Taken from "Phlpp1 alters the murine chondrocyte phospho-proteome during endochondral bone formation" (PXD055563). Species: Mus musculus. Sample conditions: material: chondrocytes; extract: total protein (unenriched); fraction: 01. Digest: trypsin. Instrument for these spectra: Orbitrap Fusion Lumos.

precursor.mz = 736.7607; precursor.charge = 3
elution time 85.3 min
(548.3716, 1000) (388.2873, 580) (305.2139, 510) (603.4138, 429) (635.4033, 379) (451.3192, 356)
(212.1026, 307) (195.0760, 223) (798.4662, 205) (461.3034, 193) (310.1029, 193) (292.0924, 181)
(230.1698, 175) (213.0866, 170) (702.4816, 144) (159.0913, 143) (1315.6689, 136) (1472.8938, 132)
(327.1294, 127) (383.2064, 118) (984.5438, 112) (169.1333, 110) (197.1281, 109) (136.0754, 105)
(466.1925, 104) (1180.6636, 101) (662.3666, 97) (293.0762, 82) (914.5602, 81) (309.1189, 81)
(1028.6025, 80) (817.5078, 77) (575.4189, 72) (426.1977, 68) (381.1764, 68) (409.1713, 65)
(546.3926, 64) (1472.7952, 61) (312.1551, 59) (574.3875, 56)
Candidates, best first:
1. NPDVGLK(+304.21)PVWYSPK(+304.21) (0.99)
Formula: C92[13C]14H164N20[15N]4O26
Calculated monoisotopic mass: 2207.2600 Da
Bonds covered: 9 of 13
Stretches of unproven order: N1-P2, G5-K7, P8-V9
Identified fragments:
548.3716  y2
305.2139  cleaved tag
603.4138  int GLK(+304.21)
635.4033  y3
451.3192  y1
212.1026  b2
195.0760  b2-NH3
798.4662  y4
310.1029  b3-NH3
213.0866  int PD
702.4816  int VGLK(+304.21)
159.0913  imm. W
327.1294  b3
383.2064  int PVW
984.5438  y5
169.1333  int PV-CO
197.1281  int PV
136.0754  imm. Y
466.1925  b5-NH3
1180.6636  y7
914.5602  int PDVGLK(+304.21)
309.1189  b3-H2O
1028.6025  b7
426.1977  b4
409.1713  b4-NH3
546.3926  int LK(+304.21)
312.1551  int PDV